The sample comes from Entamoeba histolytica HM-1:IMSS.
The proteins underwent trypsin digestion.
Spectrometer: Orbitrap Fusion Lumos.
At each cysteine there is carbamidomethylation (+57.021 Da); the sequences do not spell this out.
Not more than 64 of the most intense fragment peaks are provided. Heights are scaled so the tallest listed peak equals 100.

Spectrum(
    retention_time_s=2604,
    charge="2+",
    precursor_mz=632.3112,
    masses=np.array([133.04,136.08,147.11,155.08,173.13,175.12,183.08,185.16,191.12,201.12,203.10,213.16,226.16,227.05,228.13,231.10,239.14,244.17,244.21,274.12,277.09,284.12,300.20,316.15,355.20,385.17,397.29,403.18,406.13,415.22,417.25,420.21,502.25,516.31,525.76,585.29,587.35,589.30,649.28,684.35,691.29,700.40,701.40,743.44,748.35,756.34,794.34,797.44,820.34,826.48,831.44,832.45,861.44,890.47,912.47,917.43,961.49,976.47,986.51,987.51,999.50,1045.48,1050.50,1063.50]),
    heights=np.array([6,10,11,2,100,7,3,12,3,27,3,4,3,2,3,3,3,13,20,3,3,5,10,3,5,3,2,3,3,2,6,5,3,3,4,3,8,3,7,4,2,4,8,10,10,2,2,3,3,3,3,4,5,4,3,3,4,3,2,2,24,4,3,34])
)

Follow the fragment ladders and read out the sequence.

Neutral mass 1262.608 Da (precursor m/z 632.3112, 2+).

y series (read from the C-terminus; start 19.018, water plus a proton):
y1 147.11: +128.09 = K
y2 244.17: +97.06 = P
y4 502.25: +258.08 = maybe E + E
y5 649.28: +147.03 = M(+15.99)
y6 748.35: +99.07 = V
y7 861.44: +113.09 = L/I
y8 976.47: +115.03 = D
y9 1063.50: +87.03 = S
From the last y ion to the intact peptide (MH+): 200.12 = a gap consistent with L/I + S, or T + V

Start at 1.007 (a proton) and follow the b series from the N-terminus:
b2 201.12: +200.11 = a gap consistent with L/I + S, or T + V
b4 403.18: +202.06 = a gap consistent with A + M, or D + S

Combined: {200.11}SDLVM[Oxidation]{258.08}PK. These steps give only the mass of each gap. L = Leu or Ile.

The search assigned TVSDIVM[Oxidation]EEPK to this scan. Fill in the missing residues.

200.11: TV, 200.116 by calculation
258.08: EE, 258.085 by calculation
Its calculated mass is 1262.606 Da, and the precursor gives 1262.608.

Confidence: 0.99
Explained peaks:
y1: 147.11
a2: 173.13
internal-IV-CO: 185.16
b2: 201.12
internal-IV: 213.16
y2-H2O: 226.16
y2: 244.17
internal-M[Oxidation]E: 277.09
internal-SDI: 316.15
y3-H2O: 355.20
b4-H2O: 385.17
b4: 403.18
internal-M[Oxidation]EE: 406.13
internal-VSDI: 415.22
y4: 502.25
y5-CH4SO: 585.29
y5: 649.28
y6-CH4SO: 684.35
y6: 748.35
y7-CH4SO: 797.44
y7: 861.44
y8-CH4SO: 912.47
y8: 976.47
y9-CH4SO: 999.50
y9-H2O: 1045.48
y9: 1063.50